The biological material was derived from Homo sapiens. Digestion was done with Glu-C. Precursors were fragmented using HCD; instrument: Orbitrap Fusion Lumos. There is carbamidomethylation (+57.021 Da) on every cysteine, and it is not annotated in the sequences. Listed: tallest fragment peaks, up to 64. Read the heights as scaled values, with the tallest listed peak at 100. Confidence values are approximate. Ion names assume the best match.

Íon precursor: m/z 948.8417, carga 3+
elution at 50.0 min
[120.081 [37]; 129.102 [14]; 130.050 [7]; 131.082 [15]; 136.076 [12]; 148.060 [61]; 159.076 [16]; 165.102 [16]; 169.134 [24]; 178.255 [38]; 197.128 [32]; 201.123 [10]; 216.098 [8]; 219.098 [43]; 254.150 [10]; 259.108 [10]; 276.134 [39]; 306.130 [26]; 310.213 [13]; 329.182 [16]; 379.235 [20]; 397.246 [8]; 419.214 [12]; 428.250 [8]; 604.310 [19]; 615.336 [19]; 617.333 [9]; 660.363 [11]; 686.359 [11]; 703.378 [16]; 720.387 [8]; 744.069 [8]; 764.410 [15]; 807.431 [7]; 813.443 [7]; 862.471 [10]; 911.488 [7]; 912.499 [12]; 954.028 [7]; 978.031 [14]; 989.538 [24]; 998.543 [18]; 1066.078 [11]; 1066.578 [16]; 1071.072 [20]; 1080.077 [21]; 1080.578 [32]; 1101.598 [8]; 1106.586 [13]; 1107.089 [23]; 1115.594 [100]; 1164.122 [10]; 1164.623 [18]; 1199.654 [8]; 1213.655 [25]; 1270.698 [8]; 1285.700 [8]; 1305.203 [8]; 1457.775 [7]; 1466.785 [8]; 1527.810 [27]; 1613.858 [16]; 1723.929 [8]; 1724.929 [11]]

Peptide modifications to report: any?
None.

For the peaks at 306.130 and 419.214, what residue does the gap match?
Observed 113.084, residue mass 113.084, matched to leucine or isoleucine (L/I).

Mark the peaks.
120.081: imm. F
130.050: y1-H2O
131.082: int. SA-CO
136.076: imm. Y
148.060: y1
159.076: int. SA
169.134: int. VP-CO
197.128: int. VP
201.123: int. IS
216.098: int. TN
219.098: y2
259.108: b2-NH3
276.134: b2
306.130: y3
310.213: int. LVP
329.182: int. TNL
397.246: int. PVIS
419.214: y4
428.250: int. TNLV
604.310: b5
615.336: y6
617.333: int. PLATYA
703.378: b6
807.431: b13++
912.499: b15++
989.538: b17-H2O++
998.543: b17++
1071.072: b18-H2O++
1080.077: b18++
1080.578: b18++ 13C
1106.586: b19-H2O++
1107.089: b19-NH3++
1115.594: b19++
1164.122: b20++
1164.623: b20++ 13C
1213.655: b21++
1305.203: b23-NH3++
1466.785: b12
1613.858: b13

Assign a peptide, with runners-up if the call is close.
FQTNLVPYPRIHFPLATYAPVISAE (very strong, 99%)

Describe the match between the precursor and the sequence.
The m/z should be 948.8410 in theory, so the error is +0.8 ppm.